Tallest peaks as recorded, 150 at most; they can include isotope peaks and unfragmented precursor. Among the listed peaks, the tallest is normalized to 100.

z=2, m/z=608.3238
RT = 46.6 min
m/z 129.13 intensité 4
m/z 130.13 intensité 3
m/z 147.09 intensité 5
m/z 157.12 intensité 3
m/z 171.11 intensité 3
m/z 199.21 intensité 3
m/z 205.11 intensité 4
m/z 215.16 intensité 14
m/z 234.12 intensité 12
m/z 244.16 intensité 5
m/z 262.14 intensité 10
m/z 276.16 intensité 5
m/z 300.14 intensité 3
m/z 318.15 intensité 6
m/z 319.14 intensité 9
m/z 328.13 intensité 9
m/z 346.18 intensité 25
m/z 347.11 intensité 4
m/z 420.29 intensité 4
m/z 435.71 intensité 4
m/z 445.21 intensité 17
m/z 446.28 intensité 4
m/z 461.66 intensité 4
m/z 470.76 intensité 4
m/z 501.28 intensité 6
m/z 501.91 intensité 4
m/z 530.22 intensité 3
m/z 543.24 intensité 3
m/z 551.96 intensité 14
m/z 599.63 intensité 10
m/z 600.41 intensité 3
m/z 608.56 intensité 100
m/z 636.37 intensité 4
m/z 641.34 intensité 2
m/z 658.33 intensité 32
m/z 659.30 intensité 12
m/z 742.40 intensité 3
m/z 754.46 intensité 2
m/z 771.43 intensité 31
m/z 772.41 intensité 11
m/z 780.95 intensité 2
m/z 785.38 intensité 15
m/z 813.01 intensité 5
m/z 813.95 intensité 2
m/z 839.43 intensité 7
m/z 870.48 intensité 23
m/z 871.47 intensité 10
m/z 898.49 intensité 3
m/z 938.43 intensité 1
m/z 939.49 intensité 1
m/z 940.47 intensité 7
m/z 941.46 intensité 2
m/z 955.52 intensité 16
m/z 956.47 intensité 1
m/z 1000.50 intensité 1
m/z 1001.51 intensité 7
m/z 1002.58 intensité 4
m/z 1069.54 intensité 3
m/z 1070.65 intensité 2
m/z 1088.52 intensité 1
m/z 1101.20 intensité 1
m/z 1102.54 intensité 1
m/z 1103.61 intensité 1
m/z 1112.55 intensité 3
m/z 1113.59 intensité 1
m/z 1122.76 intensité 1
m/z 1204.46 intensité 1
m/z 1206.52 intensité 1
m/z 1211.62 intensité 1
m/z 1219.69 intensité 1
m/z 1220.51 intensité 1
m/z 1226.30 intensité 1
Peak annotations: y1+ at 147.09 | y2+ at 276.16 | y5+ at 658.33 | y6+ at 771.43 | y7+ at 870.48 | y7++ at 435.71 | y8+ at 1001.51 | y8++ at 501.28 | y9+ at 1102.54 | y9++ at 551.96 | b2+ at 215.16 | b3+ at 346.18 | b4+ at 445.21 | b8+ at 940.47 | b8++ at 470.76 | b9+ at 1069.54 | y1-H2O+ at 129.13 | y4-H2O+ at 543.24 | y5-NH3+ at 641.34 | y6-NH3+ at 754.46 | b3-H2O+ at 328.13 | a3+ at 318.15 | prec-H2O++ at 599.63 | b4+ iso1 at 446.28 | y5+ iso1 at 659.30 | y6+ iso1 at 772.41 | y7+ iso1 at 871.47 | b8+ iso1 at 941.46 | y8+ iso1 at 1002.58 | b9+ iso1 at 1070.65 | y9+ iso1 at 1103.61
Ranked matches:
#1 (ac)-ATMVLPREEK 99%
Formula: C52H90N14O17S | Matched intensity: 53%

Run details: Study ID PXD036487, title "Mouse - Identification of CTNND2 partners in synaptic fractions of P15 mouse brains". Origin (species): Mus musculus. The sample was digested using trypsin. Measured on Orbitrap Fusion (HCD). MS2 resolution: low (0.5 m/z tolerance).